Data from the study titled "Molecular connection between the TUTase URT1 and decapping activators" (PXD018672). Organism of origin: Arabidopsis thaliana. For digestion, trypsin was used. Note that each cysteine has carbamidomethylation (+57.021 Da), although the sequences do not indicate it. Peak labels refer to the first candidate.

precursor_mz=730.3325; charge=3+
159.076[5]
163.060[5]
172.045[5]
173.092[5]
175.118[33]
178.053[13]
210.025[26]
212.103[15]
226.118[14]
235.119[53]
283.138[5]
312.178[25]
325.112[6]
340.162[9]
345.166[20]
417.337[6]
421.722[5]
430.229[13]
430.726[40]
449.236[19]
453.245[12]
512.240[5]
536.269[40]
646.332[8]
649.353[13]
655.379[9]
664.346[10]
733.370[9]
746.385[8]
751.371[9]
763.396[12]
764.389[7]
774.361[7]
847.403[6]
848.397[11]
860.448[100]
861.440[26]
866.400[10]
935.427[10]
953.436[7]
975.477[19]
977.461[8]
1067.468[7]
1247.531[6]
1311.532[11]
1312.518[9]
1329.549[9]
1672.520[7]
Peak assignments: 175.118 y1; 312.178 y2; 449.236 y3; 536.269 y4; 649.353 y5; 763.396 y6; 860.448 y7; 430.726 y7++; 975.477 y8; 235.119 b2; 664.346 b6; 751.371 b7; 866.400 b8; 953.436 b9; 1067.468 b10; 1329.549 b12; 421.722 y7-H2O++; 345.166 b3-H2O; 646.332 b6-H2O; 733.370 b7-H2O; 848.397 b8-H2O; 935.427 b9-H2O; 1311.532 b12-H2O; 1312.518 b12-NH3; 212.103 int(PN); 226.118 int(PQ); 430.229 int(QSTL)
Suggested sequence: HPQSTLSN[Deamidated]SNM[Oxidation]DPNLSHHR - good
Modifications: deamidation on N8 and oxidation on M11 | Elemental formula: C88H137N31O33S | Cleavages seen: 14 of 18 | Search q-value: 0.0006 | Observed mass: 2187.976 Da | Order not fixed by the main ion series: H1-P2, Q3-L6